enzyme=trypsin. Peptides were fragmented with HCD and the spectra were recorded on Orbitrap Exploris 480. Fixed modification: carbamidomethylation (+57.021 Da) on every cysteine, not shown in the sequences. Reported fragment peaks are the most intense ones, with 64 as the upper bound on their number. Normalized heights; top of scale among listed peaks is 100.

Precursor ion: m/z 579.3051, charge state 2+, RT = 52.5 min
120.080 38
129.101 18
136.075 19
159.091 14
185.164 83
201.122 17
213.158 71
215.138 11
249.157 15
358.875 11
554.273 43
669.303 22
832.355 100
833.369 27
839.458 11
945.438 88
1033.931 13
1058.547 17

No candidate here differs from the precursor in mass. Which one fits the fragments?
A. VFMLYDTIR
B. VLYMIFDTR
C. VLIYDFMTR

Final answer: C, VLIYDFMTR. The counts of b and y ions that match are 1 for A, 3 for B and 6 for C.

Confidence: firm
Interpreted peaks: 554.273 = y4, 669.303 = y5, 832.355 = y6, 945.438 = y7, 1058.547 = y8, 213.158 = b2, 185.164 = a2, 120.080 = imm. F, 136.075 = imm. Y